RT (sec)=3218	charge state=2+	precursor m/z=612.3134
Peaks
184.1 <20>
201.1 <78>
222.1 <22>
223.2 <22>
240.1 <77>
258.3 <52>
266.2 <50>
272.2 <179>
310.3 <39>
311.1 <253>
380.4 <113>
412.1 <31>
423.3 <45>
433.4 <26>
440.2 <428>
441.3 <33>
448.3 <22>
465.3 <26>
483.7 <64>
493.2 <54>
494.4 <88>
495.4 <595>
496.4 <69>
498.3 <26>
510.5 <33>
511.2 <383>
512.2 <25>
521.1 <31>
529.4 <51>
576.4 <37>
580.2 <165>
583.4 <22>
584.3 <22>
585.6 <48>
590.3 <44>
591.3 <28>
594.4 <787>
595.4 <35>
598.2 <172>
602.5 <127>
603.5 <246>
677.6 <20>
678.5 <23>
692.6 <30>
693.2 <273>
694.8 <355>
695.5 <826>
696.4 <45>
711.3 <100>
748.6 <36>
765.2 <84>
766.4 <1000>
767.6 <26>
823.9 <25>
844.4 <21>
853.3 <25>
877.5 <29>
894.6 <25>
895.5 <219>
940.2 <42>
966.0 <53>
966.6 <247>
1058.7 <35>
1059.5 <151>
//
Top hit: EQAEASIDNLK[Label:13C(6)], probability 99%
Mods: a heavy SILAC label on K11; Theoretical neutral mass: 1222.6137 Da; Cleavages seen: 7 of 10; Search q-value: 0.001; Protein match: Protein ZEO1 (ZEO1, Q08245); Protein positions: 35-45
Ions assigned: 240.1 b2-H2O, 258.3 b2, 266.2 y2, 311.1 b3-H2O, 380.4 y3, 440.2 b4-H2O, 495.4 y4, 496.4 y4 iso1, 529.4 b5, 598.2 b6-H2O, 603.5 precursor-H2O^2, 678.5 y6-NH3, 695.5 y6, 696.4 y6 iso1, 711.3 b7-H2O, 748.6 y7-H2O, 766.4 y7, 767.6 y7 iso1, 844.4 b8, 877.5 y8-H2O, 895.5 y8, 966.6 y9

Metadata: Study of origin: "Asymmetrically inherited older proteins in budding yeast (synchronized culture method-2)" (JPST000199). Species of origin: Saccharomyces cerevisiae. The study seeks yeast proteins whose older copies are preferentially retained by mother cells at division, which may contribute to replicative aging. Virgin G1 cells were grown through one synchronized cycle while newly synthesized proteins were labelled with stable-isotope amino acids; mother and daughter cells were then separated and their proteomes analysed in three datasets, each fractionated. Sample details: run type: fraction series; material: daughter cells; time: one synchronized cell cycle from virgin G1 cells; fraction: 2. Proteins were proteolysed with trypsin. Note that the instrument was LTQ Orbitrap. Expect fragment mass errors of up to 0.5 m/z.